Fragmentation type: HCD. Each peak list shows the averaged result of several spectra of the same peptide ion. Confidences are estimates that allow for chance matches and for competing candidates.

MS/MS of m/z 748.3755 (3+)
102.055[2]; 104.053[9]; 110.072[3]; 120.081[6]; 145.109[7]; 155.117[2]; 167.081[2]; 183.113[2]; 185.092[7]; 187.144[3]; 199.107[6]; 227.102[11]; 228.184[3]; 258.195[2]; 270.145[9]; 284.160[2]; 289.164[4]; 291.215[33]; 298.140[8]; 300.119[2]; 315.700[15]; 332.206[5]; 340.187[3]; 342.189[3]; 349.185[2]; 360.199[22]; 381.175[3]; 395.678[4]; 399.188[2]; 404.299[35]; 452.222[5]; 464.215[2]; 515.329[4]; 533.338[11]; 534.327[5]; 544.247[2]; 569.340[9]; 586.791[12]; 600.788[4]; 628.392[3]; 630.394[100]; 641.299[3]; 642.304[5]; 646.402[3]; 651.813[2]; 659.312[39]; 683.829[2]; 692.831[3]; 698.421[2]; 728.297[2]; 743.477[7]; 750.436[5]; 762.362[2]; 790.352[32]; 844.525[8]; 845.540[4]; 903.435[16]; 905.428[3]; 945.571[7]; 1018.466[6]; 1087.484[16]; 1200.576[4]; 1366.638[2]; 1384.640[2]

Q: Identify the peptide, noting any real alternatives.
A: {"[iTRAQ4plex]-GSAPSDMLDS[Phospho]LTTIPELK[iTRAQ4plex]": "99%"}

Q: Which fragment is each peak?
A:
y1+: 291.215
y2+: 404.299
y3+: 533.338
y4+: 630.394
y4++: 315.700
y5+: 743.477
y6+: 844.525
y7+: 945.571
b2+: 289.164
b3+: 360.199
b6+: 659.312
b7+: 790.352
b8+: 903.435
b9+: 1018.466
y3-H2O+: 515.329
b3-H2O+: 342.189
b6-H2O+: 641.299
b10-H3PO4+: 1087.484
b11-H3PO4+: 1200.576
a3+: 332.206
a7+: 762.362
int PS-H2O: 167.081
int PS: 185.092
int PE-CO: 199.107
int PE: 227.102
int PSD: 300.119
int IPE: 340.187
int PSDML: 544.247
Imm-E: 102.055
Imm-M: 104.053
intact tag: 145.109
y6+ isotope: 845.540

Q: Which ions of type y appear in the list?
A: y1, y2, y3, y4, y5, y6 and y7.

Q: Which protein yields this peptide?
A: Fermitin family homolog 3 (Fermt3, Q8K1B8), residues 336 to 353.

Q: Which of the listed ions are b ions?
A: b2, b3, b6, b7, b8 and b9.

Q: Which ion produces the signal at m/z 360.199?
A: The ion b3+ gives the peak at m/z 360.199; it corresponds to the first 3 residues (GSA), charge 1+.